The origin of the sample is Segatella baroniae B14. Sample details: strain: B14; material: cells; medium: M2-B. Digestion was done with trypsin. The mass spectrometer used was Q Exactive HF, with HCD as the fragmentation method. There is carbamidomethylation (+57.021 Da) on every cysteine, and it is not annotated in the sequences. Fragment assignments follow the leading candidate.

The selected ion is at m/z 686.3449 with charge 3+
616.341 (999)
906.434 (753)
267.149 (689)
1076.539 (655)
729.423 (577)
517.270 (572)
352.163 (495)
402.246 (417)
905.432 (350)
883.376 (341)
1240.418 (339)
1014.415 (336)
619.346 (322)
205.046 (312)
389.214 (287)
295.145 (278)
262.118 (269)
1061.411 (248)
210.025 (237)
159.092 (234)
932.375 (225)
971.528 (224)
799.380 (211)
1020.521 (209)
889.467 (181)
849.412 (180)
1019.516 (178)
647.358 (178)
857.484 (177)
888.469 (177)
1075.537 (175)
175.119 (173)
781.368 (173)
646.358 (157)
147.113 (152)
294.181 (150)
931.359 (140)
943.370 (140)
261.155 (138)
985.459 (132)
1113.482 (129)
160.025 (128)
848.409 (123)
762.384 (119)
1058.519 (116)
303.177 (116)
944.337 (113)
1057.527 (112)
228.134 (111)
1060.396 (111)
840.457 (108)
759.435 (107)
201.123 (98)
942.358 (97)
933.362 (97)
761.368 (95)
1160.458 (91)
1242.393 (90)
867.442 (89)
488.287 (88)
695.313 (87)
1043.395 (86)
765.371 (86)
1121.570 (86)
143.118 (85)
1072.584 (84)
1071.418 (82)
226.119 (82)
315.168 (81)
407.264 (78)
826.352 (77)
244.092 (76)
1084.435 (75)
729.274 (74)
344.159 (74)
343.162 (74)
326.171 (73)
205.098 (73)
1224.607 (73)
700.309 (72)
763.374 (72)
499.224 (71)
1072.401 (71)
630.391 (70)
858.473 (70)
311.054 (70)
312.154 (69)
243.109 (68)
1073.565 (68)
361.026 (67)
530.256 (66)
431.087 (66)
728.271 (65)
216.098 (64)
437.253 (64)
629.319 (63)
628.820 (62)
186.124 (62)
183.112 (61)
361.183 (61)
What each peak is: 159.092 -> immonium W | 175.119 -> y1 | 228.134 -> internal VAG | 303.177 -> y3 | 343.162 -> internal DVAG | 344.159 -> internal TNQ | 402.246 -> y4 | 517.270 -> y5 | 616.341 -> y6 | 700.309 -> b6 | 729.423 -> y7 | 781.368 -> b7-H2O | 799.380 -> b7 | 840.457 -> y8-NH3 | 857.484 -> y8 | 971.528 -> y9 | 985.459 -> b8 | 1072.584 -> y10
Likeliest peptide: LTHM[Oxidation]NSVWTNQLVDVAGR
Reliability: firm, 99%
PTMs: oxidation on M4
Formula: C88H141N27O28S
Calculated monoisotopic mass: 2056.0160 Da
Mass error: -1.5 ppm
Explained intensity: 26%
Backbone bonds with an ion: 11 of 17
Neutral mass: 2056.013 Da
Order not fixed by the main ion series: L1-S6, A16-G17
Probable second peptide in the scan: FFGLGSDGTVGANK, 2+, precursor 685.34. Ions: 147.113 -> y1 | 261.155 -> y2 | 295.145 -> b2 | 352.163 -> b3 | 389.214 -> y4 | 848.409 -> y9 | 905.432 -> y10 | 1075.537 -> y12